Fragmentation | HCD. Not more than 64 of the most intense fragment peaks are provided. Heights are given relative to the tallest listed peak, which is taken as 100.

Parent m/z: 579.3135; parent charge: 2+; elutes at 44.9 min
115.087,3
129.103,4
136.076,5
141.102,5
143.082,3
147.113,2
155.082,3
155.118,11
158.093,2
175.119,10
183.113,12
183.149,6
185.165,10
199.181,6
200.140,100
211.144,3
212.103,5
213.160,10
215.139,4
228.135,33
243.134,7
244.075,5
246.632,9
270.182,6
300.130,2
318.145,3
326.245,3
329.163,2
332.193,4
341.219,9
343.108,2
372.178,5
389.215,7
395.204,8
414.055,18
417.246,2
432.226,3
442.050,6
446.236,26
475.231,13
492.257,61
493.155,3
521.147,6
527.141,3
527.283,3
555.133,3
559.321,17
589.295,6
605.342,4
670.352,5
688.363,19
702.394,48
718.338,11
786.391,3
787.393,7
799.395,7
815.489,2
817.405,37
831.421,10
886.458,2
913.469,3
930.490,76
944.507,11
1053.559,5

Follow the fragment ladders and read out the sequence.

The neutral mass of the precursor (m/z 579.3135, 2+) is 1156.612 Da.

Here is the y series, read from the C-terminus and starting from water plus a proton (19.018):
y1 147.113: +128.095 = K
y3 332.193: +185.080 = possibly A + N, or G + Q
y4 389.215: +57.022 = G
y5 446.236: +57.021 = G
y6 559.321: +113.085 = L/I
y7 688.363: +129.042 = E
y8 817.405: +129.042 = E
y9 930.490: +113.085 = L/I
From the final y ion to the whole peptide (MH+): 227.13 = possibly A + R, or L/I + N, or Q + V

b-ion ladder, read starting at the N-terminus, from a single proton (1.007):
b2 228.135: +227.128 = possibly A + R, or L/I + N, or Q + V
b3 341.219: +113.084 = L/I

These steps get as far as [gap 227.128]LEELGG[gap 185.080]K, leaving the gaps open. L is written for L/I.

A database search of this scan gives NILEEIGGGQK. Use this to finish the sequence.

NI weighs 227.127, for the gap of 227.128.
GQ weighs 185.080, for the gap of 185.080.
Total: 1156.609 Da calculated, 1156.612 Da from the precursor.

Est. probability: 0.99
Fragment assignments: a(2) 200.140, y(9) 930.490, y(8) 817.405, b(2) 228.135, y(5) 446.236, y(7) 688.363, y(6) 559.321, b(3) 341.219, y(4) 389.215, y(8)-H2O 799.395, int. LE 243.134, int. LEE 372.178, y(7)-H2O 670.352, y(3) 332.193, int. LE-CO 215.139, y(1)-H2O 129.103, y(9)-NH3 913.469, y(1) 147.113, int. GGGQ 300.130